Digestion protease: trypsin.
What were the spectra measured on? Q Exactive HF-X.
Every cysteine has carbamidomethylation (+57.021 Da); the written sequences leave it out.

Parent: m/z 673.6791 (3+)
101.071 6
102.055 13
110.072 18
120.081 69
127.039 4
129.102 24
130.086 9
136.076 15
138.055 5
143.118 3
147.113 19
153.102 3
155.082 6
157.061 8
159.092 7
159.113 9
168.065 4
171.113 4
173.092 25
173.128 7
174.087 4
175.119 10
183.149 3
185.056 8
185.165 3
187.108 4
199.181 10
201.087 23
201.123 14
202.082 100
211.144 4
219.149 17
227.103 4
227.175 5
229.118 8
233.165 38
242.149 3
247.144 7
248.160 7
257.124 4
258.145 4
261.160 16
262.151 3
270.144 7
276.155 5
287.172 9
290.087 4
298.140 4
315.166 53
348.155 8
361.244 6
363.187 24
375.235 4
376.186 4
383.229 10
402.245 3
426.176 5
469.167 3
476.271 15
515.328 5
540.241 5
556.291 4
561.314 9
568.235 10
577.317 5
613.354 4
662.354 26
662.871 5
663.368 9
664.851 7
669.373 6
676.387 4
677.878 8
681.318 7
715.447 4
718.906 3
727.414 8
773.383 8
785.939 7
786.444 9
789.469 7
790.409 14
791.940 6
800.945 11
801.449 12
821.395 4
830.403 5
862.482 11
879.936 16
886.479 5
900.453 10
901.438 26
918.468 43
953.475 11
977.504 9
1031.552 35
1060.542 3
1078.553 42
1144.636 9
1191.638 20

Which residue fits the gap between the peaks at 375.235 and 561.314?
Subtraction gives 186.079, which matches the residue mass of tryptophan (W) (186.079).

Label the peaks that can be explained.
175.119 → y1 +R
262.151 → y2 +S
375.235 → y3 +L
561.314 → y4 +W
862.482 → y7 +SLT
977.504 → y8 +D
1078.553 → y9 +T
1191.638 → y10 +I
664.851 → y11++ +H
830.403 → y14++ +EDS
879.936 → y15++ +V
953.475 → y16++ +F
261.160 → b2 +IF
1060.542 → y9-H2O
821.395 → y14-H2O++
233.165 → a2
376.186 → int FVE
469.167 → int EDSH
102.055 → Imm-E
110.072 → Imm-H
120.081 → Imm-F
159.092 → Imm-W

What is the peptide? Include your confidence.
- IFVEDSHITDSLTWLSR (99%)

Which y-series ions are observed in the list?
y1, y2, y3, y4, y7, y8, y9, y10, y11, y14, y15 and y16.

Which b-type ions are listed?
b2.

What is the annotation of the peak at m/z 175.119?
That's y1 at m/z 175.119, in other words the last residue (R), charge 1+.

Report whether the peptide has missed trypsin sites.
Missed sites: 0.